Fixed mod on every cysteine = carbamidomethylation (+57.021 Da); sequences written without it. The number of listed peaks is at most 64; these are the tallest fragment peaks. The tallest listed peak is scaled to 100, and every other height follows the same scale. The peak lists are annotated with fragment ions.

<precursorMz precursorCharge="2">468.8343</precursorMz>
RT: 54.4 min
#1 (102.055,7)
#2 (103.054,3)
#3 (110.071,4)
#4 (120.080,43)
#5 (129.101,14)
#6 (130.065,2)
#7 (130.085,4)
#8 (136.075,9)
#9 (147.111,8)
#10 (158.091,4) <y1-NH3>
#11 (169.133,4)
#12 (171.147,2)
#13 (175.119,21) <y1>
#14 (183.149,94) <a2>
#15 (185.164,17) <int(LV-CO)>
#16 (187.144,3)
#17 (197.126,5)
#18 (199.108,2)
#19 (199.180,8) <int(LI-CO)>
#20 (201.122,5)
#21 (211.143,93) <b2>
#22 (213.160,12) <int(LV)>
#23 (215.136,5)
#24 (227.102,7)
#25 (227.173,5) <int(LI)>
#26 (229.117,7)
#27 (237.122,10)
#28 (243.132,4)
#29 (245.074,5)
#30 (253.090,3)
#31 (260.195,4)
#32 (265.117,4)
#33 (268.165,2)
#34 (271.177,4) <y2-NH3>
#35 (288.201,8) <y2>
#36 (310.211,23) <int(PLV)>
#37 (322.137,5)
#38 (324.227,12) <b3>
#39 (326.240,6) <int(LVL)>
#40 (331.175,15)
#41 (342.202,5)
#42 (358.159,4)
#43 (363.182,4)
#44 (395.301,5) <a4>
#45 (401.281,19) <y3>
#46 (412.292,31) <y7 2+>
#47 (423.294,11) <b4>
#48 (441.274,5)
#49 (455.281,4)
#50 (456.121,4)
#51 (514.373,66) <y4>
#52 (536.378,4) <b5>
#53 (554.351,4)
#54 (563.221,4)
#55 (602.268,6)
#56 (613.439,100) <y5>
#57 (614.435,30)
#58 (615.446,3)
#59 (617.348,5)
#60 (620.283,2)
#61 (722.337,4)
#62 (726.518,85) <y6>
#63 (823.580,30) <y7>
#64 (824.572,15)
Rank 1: LPLVLIIR
Chance of being right: 99%
Alternatives: none in contention
PTMs: none; Molecular formula: C46H85N11O9; Intensity explained: 70%; Cleavages seen: 7 of 7; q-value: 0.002; Peptide ends: one end was not made by the enzyme; Order taken from the database: none

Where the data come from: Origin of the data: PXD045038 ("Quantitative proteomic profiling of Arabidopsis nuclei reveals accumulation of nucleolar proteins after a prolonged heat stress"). The biological source of the sample is Arabidopsis thaliana. Sample conditions: strain: Col-0; material: seedling nuclei; time: 15-day-old seedlings; medium: MS medium with 1% sucrose; extract: nuclear protein extract. Protease used: trypsin. Spectrometer: Q Exactive Plus.